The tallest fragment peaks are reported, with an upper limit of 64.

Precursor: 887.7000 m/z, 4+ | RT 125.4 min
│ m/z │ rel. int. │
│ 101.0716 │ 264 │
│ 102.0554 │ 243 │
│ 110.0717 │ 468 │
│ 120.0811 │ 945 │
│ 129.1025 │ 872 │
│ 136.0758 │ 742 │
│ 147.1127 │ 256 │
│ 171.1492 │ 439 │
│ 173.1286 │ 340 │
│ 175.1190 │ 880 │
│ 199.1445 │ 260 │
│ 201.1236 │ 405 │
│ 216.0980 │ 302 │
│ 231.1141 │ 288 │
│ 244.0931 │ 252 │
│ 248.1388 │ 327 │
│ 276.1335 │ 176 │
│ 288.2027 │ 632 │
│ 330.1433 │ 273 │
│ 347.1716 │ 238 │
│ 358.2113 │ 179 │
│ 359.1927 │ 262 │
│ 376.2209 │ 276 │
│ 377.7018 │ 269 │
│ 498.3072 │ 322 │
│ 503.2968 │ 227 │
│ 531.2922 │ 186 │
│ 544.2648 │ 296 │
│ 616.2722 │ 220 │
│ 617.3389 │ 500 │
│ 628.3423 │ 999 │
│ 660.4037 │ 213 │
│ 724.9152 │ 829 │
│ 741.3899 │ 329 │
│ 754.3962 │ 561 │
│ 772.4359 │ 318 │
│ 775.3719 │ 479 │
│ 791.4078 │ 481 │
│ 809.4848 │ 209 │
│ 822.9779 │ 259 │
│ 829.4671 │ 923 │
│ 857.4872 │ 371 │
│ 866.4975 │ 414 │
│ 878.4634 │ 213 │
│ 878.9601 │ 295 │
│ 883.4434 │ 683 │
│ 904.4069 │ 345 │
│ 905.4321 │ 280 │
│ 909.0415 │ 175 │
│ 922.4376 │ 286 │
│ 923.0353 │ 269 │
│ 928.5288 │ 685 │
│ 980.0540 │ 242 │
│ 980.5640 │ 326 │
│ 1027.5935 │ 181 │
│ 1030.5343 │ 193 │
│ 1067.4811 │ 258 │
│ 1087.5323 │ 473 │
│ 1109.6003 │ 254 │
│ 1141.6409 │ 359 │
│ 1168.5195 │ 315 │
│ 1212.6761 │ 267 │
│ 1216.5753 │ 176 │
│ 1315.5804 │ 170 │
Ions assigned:
  101.0716 immonium Q
  102.0554 immonium E
  110.0717 immonium H
  120.0811 immonium F
  175.1190 y1
  377.7018 y6²⁺
  498.3072 b4
  503.2968 y4
  544.2648 y9²⁺
  617.3389 y5
  660.4037 b11²⁺
  724.9152 b12²⁺
  741.3899 b6
  754.3962 y6
  822.9779 b14²⁺
  857.4872 b15-H2O²⁺
  866.4975 b15²⁺
  883.4434 y7
  923.0353 b16²⁺
  980.5640 b17²⁺
  1087.5323 y9
  1109.6003 b19²⁺
  1216.5753 y10
Ranked matches:
- IRLDQDRLPVIEPVSIN(+0.98)EENEGFEHNTQVR, probability 55%
- IRLDQDRLPVIEPVSINEEN(+0.98)EGFEHNTQVR, probability 40%
Organism: Homo sapiens

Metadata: This sample is of Homo sapiens origin. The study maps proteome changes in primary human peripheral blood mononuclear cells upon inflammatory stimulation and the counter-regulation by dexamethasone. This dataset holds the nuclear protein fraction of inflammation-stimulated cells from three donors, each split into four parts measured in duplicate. Conditions of this sample: material: peripheral blood mononuclear cells; treatment: inflammatory stimulation; extract: nuclear proteins; method: Q Exactive LC-MS/MS. The proteins were cleaved with trypsin. The technique used to fragment the peptides was HCD.